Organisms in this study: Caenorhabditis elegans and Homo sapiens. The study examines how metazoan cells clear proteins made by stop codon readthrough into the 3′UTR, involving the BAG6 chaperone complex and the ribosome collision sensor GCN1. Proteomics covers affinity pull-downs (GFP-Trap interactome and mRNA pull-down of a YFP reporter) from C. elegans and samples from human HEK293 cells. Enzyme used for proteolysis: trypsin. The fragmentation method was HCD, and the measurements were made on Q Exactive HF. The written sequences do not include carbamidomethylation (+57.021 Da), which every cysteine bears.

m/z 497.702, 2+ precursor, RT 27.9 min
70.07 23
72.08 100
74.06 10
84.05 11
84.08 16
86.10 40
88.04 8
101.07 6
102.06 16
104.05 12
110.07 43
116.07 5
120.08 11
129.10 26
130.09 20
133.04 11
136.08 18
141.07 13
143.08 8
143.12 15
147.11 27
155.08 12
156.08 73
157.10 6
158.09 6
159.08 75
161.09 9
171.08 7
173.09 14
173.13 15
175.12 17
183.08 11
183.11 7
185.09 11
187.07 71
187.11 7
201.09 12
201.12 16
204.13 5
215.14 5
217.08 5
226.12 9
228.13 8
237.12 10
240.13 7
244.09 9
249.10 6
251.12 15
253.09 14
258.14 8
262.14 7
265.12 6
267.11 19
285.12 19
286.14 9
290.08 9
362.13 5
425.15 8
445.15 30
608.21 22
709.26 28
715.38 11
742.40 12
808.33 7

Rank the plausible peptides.
DAVTYCEH, probability 99%

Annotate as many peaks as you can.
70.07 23 ?
72.08 100 immonium V
74.06 10 immonium T
84.05 11 immonium E-H2O
84.08 16 ?
86.10 40 ?
88.04 8 a1
101.07 6 ?
102.06 16 immonium E
104.05 12 ?
110.07 43 immonium H
116.07 5 ?
120.08 11 ?
129.10 26 ?
130.09 20 ?
133.04 11 immonium C(cam)
136.08 18 immonium Y
141.07 13 ?
143.08 8 ?
143.12 15 ?
147.11 27 ?
155.08 12 ?
156.08 73 y1
157.10 6 ?
158.09 6 ?
159.08 75 a2
161.09 9 ?
171.08 7 ?
173.09 14 ?
173.13 15 VT-CO internal
175.12 17 ?
183.08 11 ?
183.11 7 VT-H2O internal
185.09 11 ?
187.07 71 b2
187.11 7 ?
201.09 12 ?
201.12 16 VT internal
204.13 5 ?
215.14 5 ?
217.08 5 ?
226.12 9 ?
228.13 8 ?
237.12 10 TY-CO internal
240.13 7 ?
244.09 9 ?
249.10 6 ?
251.12 15 ?
253.09 14 ?
258.14 8 a3
262.14 7 ?
265.12 6 TY internal
267.11 19 y2-H2O
285.12 19 y2
286.14 9 b3
290.08 9 CE internal
362.13 5 ?
425.15 8 TYC internal
445.15 30 y3
608.21 22 y4
709.26 28 y5
715.38 11 ?
742.40 12 ?
808.33 7 y6

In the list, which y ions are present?
y1, y2, y3, y4, y5 and y6.

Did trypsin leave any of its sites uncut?
None were missed.